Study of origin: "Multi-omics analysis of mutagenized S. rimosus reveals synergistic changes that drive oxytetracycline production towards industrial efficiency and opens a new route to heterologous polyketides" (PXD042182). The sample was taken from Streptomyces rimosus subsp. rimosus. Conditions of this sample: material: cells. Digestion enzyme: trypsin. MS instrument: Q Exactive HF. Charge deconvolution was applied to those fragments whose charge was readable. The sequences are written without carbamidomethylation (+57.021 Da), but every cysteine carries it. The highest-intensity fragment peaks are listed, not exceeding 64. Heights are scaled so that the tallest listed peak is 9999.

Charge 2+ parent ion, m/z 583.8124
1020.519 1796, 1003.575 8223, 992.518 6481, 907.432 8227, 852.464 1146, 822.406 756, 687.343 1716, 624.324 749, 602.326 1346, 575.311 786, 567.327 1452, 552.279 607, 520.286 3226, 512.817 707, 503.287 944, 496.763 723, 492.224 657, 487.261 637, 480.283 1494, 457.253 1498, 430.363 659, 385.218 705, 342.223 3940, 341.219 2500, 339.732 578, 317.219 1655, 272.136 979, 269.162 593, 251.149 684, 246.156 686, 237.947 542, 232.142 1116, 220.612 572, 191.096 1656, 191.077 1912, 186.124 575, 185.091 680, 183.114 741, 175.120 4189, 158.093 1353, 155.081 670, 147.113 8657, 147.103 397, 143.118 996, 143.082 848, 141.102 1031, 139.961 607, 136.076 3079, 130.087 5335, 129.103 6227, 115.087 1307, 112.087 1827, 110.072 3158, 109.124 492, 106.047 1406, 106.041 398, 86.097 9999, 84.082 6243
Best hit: RKGDTEYGIK, probability 0.99
Calculated mass: 1165.6091 Da | Bond coverage: 6 of 9 | Measured neutral mass: 1165.610 Da
Fragment ions: y(1) (147.113) | y(3) (317.219) | y(4) (480.283) | b(3) (342.223) | b(4) (457.253) | b(6) (687.343) | b(8) (907.432) | b(9) (1020.519) | y(1)-H2O (129.103) | y(1)-NH3 (130.087) | y(9)-H2O (992.518) | y(9)-H2O²⁺ (496.763) | internal KG (186.124) | imm K-NH3 (84.082) | imm L/I (86.097) | imm R-NH3 (112.087) | imm Y (136.076)